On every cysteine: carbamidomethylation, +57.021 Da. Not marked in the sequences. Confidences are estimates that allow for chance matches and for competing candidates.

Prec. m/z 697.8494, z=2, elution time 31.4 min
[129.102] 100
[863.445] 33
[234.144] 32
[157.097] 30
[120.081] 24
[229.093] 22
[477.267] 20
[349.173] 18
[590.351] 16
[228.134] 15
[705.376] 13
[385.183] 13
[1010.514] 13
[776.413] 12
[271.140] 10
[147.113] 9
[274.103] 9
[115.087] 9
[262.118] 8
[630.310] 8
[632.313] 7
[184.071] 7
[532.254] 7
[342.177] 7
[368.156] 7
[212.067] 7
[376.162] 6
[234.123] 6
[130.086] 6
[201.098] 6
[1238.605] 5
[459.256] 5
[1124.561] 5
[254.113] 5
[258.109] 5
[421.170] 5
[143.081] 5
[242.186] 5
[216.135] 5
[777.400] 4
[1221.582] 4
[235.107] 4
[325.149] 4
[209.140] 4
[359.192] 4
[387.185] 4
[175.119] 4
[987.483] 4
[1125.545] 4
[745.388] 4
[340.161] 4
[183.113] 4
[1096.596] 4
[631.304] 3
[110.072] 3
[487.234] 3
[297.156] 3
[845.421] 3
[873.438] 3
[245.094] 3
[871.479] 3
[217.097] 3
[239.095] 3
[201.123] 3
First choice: [+43.0058]-INNFSADIKDSK
Chance of being right: 99%
Modified residues: carbamylation on the N-terminus
Chemical formula: C59H95N17O22
Calculated monoisotopic mass: 1393.6838 Da
Mass error: +0.4 ppm
Share of listed intensity explained: 77%
Protein match: Plastin-3 (PLS3, P13797)
Protein positions: 289-300
Taxon: Homo sapiens
Residues the ladder does not order: none
Fragment matches: {"129.10": "a1+", "863.45": "y8+", "234.14": "y2+", "157.10": "b1+", "120.08": "imm. F", "229.09": "int. NN", "477.27": "y4+", "349.17": "y3+", "590.35": "y5+", "705.38": "y6+", "385.18": "b3+", "1010.51": "y9+", "776.41": "y7+", "271.14": "b2+", "147.11": "y1+", "274.10": "int. SAD", "262.12": "int. NF", "532.25": "b4+", "368.16": "b3-NH3+", "376.16": "int. NNF", "234.12": "int. NF-CO", "130.09": "y1-NH3+", "201.10": "int. NN-CO", "1238.61": "y11+", "459.26": "y4-H2O+", "1124.56": "y10+", "254.11": "b2-NH3+", "421.17": "int. FSAD", "242.19": "int. IK", "216.14": "y2-H2O+", "1221.58": "y11-NH3+", "235.11": "int. FS", "387.19": "int. SADI", "217.10": "int. FS-H2O"}

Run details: The sample is from Homo sapiens. Conditions of this sample: material: lung tissue; clinical group: lung squamous cell carcinoma tumor; method: label-free LC-MS/MS, Q Exactive, basic reversed-phase fractionation; fraction: bRPLC fraction 10. Digestion of the proteins employed trypsin. The technique used to fragment the peptides was HCD.